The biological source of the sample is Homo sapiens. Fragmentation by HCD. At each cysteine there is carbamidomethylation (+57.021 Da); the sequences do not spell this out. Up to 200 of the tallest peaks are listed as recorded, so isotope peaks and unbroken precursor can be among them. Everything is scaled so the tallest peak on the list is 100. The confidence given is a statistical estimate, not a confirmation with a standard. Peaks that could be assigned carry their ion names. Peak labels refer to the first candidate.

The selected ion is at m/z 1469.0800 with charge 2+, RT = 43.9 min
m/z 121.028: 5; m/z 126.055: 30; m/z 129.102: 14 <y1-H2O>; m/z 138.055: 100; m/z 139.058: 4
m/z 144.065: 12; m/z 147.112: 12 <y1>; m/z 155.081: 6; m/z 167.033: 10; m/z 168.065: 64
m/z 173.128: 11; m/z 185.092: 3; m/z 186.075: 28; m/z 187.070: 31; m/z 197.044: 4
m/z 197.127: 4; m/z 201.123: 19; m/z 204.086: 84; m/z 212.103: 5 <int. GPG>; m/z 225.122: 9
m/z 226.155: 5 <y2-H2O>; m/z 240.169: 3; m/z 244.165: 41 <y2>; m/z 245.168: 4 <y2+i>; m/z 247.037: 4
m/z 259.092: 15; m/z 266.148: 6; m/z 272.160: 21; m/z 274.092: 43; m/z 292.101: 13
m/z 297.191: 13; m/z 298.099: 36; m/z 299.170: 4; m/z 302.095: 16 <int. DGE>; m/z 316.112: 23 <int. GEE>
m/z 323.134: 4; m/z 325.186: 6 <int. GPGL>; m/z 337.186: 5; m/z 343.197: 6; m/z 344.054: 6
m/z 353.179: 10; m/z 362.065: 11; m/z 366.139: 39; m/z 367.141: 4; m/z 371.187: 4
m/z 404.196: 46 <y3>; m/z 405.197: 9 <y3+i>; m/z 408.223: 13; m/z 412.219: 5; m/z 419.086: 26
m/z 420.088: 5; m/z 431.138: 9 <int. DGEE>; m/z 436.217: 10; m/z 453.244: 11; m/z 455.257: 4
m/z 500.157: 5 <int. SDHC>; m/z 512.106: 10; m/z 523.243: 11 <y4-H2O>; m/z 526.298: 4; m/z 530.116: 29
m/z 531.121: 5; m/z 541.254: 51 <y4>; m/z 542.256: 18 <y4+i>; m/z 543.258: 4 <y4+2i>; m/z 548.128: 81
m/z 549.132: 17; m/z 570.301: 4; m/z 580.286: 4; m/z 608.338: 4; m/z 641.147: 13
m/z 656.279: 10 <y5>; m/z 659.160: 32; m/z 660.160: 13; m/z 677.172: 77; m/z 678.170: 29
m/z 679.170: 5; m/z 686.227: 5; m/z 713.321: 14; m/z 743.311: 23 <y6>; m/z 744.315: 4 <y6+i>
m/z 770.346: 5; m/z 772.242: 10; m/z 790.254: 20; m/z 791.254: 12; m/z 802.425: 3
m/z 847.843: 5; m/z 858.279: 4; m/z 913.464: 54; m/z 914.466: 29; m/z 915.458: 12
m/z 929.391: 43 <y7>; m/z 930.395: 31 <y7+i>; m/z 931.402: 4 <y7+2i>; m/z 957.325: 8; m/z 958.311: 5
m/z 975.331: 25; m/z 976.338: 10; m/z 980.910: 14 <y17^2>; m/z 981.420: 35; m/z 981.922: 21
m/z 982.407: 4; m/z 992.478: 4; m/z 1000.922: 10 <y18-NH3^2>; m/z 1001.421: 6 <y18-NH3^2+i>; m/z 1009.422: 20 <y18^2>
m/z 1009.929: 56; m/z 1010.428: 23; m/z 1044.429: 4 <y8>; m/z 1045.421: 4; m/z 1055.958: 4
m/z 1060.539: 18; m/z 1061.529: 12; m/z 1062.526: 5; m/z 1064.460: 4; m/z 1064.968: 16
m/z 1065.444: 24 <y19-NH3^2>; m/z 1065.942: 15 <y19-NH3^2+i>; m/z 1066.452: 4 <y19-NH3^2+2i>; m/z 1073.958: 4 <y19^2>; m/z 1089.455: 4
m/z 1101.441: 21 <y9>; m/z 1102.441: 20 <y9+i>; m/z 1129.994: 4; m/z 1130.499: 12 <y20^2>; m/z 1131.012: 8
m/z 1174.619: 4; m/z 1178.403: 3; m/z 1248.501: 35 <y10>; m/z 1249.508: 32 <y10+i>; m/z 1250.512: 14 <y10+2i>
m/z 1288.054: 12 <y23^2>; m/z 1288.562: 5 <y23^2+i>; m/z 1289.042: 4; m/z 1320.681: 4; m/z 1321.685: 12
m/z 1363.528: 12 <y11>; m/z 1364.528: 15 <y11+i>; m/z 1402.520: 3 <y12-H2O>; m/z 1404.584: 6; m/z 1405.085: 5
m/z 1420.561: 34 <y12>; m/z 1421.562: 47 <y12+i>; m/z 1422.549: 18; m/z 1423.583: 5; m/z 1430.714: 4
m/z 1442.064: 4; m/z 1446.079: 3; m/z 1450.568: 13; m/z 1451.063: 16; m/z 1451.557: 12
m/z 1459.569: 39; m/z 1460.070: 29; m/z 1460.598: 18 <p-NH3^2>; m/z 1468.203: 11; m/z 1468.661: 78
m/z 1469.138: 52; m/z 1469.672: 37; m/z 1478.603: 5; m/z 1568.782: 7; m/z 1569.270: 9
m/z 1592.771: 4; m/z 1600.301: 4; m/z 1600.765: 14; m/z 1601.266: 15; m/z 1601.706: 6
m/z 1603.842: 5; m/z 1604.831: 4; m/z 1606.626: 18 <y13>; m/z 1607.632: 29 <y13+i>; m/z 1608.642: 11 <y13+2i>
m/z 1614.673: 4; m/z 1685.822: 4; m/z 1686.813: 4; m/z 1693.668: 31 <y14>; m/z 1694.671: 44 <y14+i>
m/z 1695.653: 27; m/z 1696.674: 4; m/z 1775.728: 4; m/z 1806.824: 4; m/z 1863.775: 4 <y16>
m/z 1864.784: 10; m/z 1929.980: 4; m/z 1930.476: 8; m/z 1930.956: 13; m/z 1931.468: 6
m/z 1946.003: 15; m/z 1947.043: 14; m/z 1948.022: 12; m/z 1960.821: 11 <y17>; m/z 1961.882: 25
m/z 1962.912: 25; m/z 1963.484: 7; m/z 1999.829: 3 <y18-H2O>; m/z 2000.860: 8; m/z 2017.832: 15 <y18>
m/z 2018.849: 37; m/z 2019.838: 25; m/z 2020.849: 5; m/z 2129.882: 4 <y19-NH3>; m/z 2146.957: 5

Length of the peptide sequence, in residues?
26 residues long.

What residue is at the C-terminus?
The residue is lysine (K).

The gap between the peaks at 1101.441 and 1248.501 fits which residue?
The step is 147.060; phenylalanine (F) has residue mass 147.068 and matches it.

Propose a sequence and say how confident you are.
1. CSDGEELQ(+0.98)GPGLSWGDFGDWSDHCPK | highly likely, 85%
2. CSDGEELQGPGLSWGDFGDWSDHCPK picked at isotope +1 | less likely, 5%
Deamidation and a 13C precursor both add about 1 Da.